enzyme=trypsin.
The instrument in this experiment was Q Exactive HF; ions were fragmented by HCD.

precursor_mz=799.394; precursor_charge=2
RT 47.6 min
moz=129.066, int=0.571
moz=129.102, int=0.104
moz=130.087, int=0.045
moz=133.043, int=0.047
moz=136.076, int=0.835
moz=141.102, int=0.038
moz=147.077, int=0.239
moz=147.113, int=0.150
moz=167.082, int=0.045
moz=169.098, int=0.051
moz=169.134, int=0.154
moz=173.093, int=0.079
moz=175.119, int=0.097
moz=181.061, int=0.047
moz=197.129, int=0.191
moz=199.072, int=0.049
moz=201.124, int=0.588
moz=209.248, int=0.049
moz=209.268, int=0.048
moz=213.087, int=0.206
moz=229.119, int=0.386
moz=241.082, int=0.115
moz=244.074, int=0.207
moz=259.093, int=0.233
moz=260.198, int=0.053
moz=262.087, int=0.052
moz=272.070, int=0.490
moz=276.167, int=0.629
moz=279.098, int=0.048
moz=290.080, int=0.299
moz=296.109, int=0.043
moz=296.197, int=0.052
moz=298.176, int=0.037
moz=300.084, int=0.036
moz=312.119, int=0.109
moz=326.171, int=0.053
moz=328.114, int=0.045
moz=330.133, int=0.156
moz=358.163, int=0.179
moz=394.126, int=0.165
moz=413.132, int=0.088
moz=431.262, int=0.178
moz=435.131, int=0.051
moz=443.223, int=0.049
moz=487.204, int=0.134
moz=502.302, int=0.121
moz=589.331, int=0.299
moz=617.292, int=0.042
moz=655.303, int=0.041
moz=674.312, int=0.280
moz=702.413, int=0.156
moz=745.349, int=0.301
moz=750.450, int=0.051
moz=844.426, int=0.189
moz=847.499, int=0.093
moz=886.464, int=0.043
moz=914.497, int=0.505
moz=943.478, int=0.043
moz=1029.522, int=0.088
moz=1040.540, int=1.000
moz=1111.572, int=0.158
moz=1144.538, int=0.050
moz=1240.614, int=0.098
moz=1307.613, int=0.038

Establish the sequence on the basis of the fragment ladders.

Since the precursor at m/z 799.394 has charge 2+, its neutral mass is 1596.773 Da.

Take water plus a proton (19.018) as the start and read the y series from the C-terminus:
y1 175.119: +156.101 = R
y2 276.167: +101.048 = T
y ion 617.292: +341.125 = a gap, not read here
y ion 674.312: +57.020 = G
y ion 745.349: +71.037 = A
y ion 844.426: +99.077 = V
y ion 943.478: +99.052 = V
y ion 1040.540: +97.062 = P
y ion 1111.572: +71.032 = A
y ion 1240.614: +129.042 = E
Step from the last y ion to MH+: 357.17 = a gap, not read here

b series, N-terminal end first, starting from the mass of a proton (1.007):
b2 229.119: +228.112 = possibly D + L/I, or E + V, or M + P (order not shown)
b3 358.163: +129.044 = E
b4 487.204: +129.041 = E
b6 655.303: +168.099 = possibly A + P (order not shown)

Sequence with mass gaps: <gap 228.112>EEAPVVAG<gap 341.125>TR.

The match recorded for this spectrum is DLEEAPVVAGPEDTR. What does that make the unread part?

228.112 Da is DL, whose residues add up to 228.111.
341.125 Da is PED, whose residues add up to 341.122.
Whole peptide: calculated 1596.763 Da, measured 1596.773.

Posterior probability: 99%
Interpreted peaks: 175.119 is y1; 276.167 is y2; 617.292 is y5; 674.312 is y6; 745.349 is y7; 844.426 is y8; 943.478 is y9; 1040.540 is y10; 1111.572 is y11; 1240.614 is y12; 229.119 is b2; 358.163 is b3; 487.204 is b4; 655.303 is b6; 201.124 is a2; 296.197 is internal PVV; 312.119 is internal EEA-H2O; 330.133 is internal EEA
Probably co-isolated: EC[+57.0215]YDDPDISAGNIK, 2+, precursor 798.85. Ions: 147.113 is y1; 260.198 is y2; 290.080 is b2; 431.262 is y4; 502.302 is y5; 589.331 is y6; 702.413 is y7; 914.497 is y9; 1029.522 is y10; 1307.613 is y12